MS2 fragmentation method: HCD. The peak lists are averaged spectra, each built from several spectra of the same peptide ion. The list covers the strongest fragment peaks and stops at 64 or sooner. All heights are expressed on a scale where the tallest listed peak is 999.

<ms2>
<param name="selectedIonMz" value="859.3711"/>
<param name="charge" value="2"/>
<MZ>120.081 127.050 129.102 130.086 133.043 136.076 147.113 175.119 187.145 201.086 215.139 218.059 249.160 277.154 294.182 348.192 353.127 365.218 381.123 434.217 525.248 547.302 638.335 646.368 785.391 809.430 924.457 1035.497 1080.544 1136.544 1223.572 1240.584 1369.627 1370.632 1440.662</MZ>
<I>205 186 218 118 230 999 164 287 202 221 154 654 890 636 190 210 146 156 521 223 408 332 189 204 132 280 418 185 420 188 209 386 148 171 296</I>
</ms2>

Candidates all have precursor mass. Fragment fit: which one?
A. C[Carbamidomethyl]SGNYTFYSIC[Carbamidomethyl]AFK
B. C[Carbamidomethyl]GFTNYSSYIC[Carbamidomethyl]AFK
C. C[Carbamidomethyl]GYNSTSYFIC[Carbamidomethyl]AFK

Candidate C: C[Carbamidomethyl]GYNSTSYFIC[Carbamidomethyl]AFK.

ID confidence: near certain
Annotation:
120.081 immonium F
129.102 y1-H2O
130.086 y1-NH3
133.043 a1
136.076 immonium Y
147.113 y1
218.059 b2
277.154 y2-NH3
294.182 y2
348.192 y3-NH3
353.127 a3
365.218 y3
381.123 b3
525.248 y4
638.335 y5
1035.497 y8
1136.544 y9
1223.572 y10